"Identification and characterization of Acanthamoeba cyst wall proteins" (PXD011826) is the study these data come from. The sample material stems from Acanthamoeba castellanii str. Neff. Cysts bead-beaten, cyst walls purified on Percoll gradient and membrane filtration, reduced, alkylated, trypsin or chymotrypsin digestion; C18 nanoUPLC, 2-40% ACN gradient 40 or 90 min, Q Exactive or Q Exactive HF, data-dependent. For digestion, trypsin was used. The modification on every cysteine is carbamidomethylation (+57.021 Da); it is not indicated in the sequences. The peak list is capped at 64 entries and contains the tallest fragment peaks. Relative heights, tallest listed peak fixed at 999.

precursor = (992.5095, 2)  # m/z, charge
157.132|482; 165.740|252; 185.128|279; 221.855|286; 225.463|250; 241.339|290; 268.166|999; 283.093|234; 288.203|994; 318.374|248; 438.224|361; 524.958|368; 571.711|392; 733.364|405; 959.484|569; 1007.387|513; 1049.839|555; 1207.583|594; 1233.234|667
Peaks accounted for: 288.203 (y2 +IR), 959.484 (y10), 1207.583 (y12 +FT), 185.128 (b2 +AI), 268.166 (b3-H2O), 157.132 (a2)
Candidate: AITVGATYFTGGLGSGQDIR (60%); alternatively other (40%)